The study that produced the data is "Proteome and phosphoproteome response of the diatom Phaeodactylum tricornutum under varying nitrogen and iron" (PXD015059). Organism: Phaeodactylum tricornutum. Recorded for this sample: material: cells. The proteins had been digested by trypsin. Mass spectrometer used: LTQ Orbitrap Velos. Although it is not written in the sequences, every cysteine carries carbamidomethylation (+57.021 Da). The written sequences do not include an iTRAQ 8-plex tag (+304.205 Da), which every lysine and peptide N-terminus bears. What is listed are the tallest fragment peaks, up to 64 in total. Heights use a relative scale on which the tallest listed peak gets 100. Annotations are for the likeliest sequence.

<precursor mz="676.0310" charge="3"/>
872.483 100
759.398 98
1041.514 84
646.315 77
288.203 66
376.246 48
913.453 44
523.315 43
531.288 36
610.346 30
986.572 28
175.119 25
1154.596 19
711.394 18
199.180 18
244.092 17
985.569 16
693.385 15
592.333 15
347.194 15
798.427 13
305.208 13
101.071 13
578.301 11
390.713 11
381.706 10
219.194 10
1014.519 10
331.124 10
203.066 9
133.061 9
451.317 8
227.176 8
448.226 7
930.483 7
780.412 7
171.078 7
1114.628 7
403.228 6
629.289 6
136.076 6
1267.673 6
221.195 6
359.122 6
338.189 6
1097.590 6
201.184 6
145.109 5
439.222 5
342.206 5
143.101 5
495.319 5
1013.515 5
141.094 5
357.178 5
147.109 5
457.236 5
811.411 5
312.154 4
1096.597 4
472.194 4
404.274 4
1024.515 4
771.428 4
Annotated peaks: {"175.119": "y1 +R", "288.203": "y2 +L", "403.228": "y3 +D", "531.288": "y4 +Q", "646.315": "y5 +D", "759.398": "y6 +I", "872.483": "y7 +L", "985.569": "y8 +I", "376.246": "b1 +A", "523.315": "b2 +F", "610.346": "b3 +S", "711.394": "b4 +T", "798.427": "b5 +S", "913.453": "b6 +D", "1041.514": "b7 +Q", "1154.596": "b8 +I", "1267.673": "b9 +L", "629.289": "y5-NH3", "1096.597": "y9-NH3", "592.333": "b3-H2O", "693.385": "b4-H2O", "780.412": "b5-H2O", "495.319": "a2", "1013.515": "a7", "199.180": "internal IL-CO", "203.066": "internal SD", "227.176": "internal IL", "244.092": "internal DQ", "331.124": "internal SDQ", "357.178": "internal DQI", "101.071": "Q immonium"}
Rank 1: AFSTSDQILIDQDLR 99%
Modifications: only the fixed ones; Elemental formula: C81[13C]7H144N23[15N]O30; Calculated mass: 2025.0685 Da; Explained intensity: 78%; Residues whose order the peaks leave open: none